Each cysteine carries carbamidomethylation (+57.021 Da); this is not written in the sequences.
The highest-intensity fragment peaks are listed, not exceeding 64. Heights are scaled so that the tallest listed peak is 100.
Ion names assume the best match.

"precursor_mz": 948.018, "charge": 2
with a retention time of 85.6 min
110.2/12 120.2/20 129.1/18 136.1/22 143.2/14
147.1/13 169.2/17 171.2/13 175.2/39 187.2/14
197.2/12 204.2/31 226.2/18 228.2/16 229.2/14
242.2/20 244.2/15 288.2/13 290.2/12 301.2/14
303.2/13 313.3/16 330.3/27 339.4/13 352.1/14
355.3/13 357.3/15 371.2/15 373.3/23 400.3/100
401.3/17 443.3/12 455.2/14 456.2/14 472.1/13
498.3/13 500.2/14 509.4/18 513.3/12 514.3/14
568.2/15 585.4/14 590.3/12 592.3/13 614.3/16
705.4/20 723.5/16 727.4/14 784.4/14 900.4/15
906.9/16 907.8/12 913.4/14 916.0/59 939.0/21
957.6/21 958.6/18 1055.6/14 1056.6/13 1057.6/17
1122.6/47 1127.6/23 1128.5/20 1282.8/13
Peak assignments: y1 +K = 147.1, y8 = 913.4, y10 +AA = 1055.6, b2 +LQ = 242.2, b5 +MQL = 614.3, b6 +I = 727.4, y1-H2O = 129.1, y4-NH3 = 443.3, b3-H2O or y3-H2O = 355.3, y3 or b3 = 373.3, parent-H2O++ = 939.0
Candidates:
#1 LQMQLIIAAPENISPEK, fairly confident, 90%
PTMs: none
Molecular formula: C84H143N21O26S
Monoisotopic mass: 1894.0234 Da
Bond coverage: 6 of 16
Measured neutral mass: 1894.021 Da

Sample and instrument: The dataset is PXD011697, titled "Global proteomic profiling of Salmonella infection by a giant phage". The sample was prepared from Salmonella phage SPN3US. Protease: trypsin. The mass spectrometer was Orbitrap Fusion Lumos. The fragment scans are low resolution (about ±0.5 m/z).